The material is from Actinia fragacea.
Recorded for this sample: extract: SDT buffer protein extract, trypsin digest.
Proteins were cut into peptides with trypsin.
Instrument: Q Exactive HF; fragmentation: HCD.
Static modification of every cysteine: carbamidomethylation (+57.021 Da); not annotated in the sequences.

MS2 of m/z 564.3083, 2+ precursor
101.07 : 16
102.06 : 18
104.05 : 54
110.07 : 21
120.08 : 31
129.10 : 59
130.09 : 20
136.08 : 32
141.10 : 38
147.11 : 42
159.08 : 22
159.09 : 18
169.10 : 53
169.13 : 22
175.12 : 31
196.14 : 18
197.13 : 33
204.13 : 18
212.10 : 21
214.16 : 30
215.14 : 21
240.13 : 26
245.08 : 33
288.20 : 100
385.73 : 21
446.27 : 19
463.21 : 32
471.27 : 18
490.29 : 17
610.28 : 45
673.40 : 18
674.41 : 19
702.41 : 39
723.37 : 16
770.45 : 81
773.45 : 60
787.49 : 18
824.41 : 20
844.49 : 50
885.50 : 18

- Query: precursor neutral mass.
  Neutral mass: 1126.602 Da; formula: (m/z − 1.00728) × 2.

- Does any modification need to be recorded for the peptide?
  None.

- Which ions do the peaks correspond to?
  a2: 159.08
y1: 175.12
internal APA: 240.13
y2: 288.20
y9^2+: 471.27
y6: 702.41
y7: 773.45
y8: 844.49

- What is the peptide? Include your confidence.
  - DAPAASLVDIR (0.99)

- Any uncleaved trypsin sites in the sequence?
  No, none.

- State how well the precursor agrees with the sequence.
  Theoretical m/z 564.3064; mass error +3.4 ppm.

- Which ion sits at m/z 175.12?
  The peak at m/z 175.12 belongs to y1, i.e. the last residue (R), charge 1+.

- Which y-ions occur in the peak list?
  y1, y2, y6, y7, y8 and y9.